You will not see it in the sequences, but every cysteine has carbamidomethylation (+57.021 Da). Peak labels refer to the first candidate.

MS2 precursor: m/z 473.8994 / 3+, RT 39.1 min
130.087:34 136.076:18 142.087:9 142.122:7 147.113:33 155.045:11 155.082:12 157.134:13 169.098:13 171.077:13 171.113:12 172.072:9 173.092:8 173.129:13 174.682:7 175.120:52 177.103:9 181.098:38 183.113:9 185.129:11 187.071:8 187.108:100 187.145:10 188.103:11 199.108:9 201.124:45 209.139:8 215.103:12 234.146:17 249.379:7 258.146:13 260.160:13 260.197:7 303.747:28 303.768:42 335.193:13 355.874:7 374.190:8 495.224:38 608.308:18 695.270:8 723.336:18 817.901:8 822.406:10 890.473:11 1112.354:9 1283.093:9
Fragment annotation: 147.113 is y1 | 234.146 is y2 | 335.193 is y3 | 495.224 is y4 | 608.308 is y5 | 723.336 is y6 | 822.406 is y7 | 172.072 is b2 | 130.087 is y1-NH3 | 155.045 is b2-NH3
Top hit: GNPTVEVDLCTSK
Estimated confidence: firm
Elemental formula: C58H98N16O23S
Calculated monoisotopic mass: 1418.6711 Da
Matched intensity: 25%
Bonds covered: 8 of 12
Taxon: Equus caballus
Observed mass: 1418.676 Da

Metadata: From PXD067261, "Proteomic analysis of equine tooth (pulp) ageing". The biological source of the sample is Equus caballus. Sample conditions: material: dental pulp of cheek tooth; extract: guanidine hydrochloride extract. The proteins were cleaved with trypsin. Run on Q Exactive HF.